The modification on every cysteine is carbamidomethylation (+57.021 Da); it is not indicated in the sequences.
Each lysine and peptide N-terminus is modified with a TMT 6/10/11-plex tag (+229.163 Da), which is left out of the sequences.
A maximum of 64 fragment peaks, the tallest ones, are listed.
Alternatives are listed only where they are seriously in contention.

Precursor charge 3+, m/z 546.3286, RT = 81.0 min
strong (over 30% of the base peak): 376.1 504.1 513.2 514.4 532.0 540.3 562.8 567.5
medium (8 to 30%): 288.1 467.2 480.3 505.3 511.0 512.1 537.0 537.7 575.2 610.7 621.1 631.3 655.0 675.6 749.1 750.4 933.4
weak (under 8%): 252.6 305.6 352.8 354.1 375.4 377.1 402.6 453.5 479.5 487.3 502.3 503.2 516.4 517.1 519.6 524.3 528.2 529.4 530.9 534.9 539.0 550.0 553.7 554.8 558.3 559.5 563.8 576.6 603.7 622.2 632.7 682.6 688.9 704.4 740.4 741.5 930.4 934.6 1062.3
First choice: VLAPPPEEAQK
Estimated confidence: almost certain
Alternative assignments: -
Mods: only the fixed ones | Molecular formula: C69[13C]8H127N15[15N]2O21 | Precursor mass error: +2.3 ppm | Protein's organism: Mus musculus | Precursor neutral mass: 1635.964 Da
Peak identities: y(1) +K 376.1, y(2) +Q 504.1, y(2)^2 252.6, y(3) +A 575.2, y(3)^2 288.1, y(4) +E 704.4, y(6) +PE 930.4, y(8)^2 +PP 562.8, y(10)^2 +LA 655.0, b(3) +VLA 513.2, b(5)^2 +PP 354.1, b(6)^2 +P 402.6, b(7) +E 933.4, b(7)^2 467.2, b(8)^2 +E 532.0, b(9)^2 +A 567.5, b(10)^2 +Q 631.3, prec-H2O^3 540.3, y(1)+i 377.1, y(2)+i 505.3, b(7)+i 934.6

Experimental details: The study covers Homo sapiens and Mus musculus. Urea lysis, reduction/alkylation, methanol-chloroform precipitation, LysC/trypsin digestion, TMT10-plex labelling, basic-pH reversed-phase fractionation (12 fractions), nanoLC C18 with SPS-MS3 on an Orbitrap Fusion. The digest was prepared with trypsin. MS/MS fragmentation: CID. Fragment m/z values are accurate only to about 0.5.